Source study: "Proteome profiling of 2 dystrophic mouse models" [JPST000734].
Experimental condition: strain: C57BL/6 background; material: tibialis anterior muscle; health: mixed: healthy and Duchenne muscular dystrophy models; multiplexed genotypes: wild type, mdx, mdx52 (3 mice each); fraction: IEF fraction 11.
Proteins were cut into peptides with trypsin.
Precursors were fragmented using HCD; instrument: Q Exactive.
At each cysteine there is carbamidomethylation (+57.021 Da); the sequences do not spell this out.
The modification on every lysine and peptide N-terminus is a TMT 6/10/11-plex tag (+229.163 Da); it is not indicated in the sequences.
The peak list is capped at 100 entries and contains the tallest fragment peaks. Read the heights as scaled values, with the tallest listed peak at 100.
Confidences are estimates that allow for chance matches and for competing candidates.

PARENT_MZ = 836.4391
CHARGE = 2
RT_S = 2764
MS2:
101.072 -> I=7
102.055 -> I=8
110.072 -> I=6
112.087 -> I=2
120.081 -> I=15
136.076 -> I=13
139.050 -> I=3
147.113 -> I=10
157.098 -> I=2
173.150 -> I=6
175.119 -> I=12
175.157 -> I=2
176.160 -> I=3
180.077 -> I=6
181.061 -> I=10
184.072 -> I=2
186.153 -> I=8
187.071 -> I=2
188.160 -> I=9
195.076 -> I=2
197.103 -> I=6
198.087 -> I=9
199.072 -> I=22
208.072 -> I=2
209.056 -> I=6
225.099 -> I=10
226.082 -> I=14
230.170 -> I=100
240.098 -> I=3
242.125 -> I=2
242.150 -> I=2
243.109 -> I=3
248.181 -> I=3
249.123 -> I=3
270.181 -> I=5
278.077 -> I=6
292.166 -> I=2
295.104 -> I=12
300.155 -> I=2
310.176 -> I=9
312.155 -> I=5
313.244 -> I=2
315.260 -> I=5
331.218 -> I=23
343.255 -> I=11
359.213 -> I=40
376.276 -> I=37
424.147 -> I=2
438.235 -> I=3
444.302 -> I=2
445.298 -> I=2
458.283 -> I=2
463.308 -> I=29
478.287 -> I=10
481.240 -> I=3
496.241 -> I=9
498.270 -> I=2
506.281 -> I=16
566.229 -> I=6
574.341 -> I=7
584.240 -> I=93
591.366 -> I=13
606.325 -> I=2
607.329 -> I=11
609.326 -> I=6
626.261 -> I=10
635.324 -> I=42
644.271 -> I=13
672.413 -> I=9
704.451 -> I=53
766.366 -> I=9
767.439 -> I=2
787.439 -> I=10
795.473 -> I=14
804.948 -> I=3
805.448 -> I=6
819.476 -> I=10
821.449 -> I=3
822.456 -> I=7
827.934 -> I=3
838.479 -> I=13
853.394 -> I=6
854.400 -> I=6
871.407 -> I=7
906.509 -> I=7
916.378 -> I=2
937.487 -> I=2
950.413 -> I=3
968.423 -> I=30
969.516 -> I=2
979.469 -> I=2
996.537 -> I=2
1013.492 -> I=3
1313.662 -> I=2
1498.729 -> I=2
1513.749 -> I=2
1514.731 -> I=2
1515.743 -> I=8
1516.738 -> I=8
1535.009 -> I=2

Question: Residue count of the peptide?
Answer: It contains 10 residues.

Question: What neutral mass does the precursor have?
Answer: By the relation M = (m/z − 1.00728) × 2, M is 1670.864 Da.

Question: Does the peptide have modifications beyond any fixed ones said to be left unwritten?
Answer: Yes: deamidation on N6.

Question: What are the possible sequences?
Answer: EFEMSN[+0.9840]LQSK
Reliability: near certain, 99%
Also possible: none

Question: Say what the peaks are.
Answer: y1 376.276; y2 463.308; y3 591.366; y4 704.451; y5 819.476; y6 906.509; y9 1313.662; b1 359.213; b2 506.281; b3 635.324; b4 766.366; b5 853.394; b6 968.423; y2-H2O 445.298; y3-NH3 574.341; b6-H2O 950.413; a1 331.218; a2 478.287; a3 607.329; imm(Q) 101.072; imm(E) 102.055; imm(F) 120.081; tag ion 230.170; b5 isotope 854.400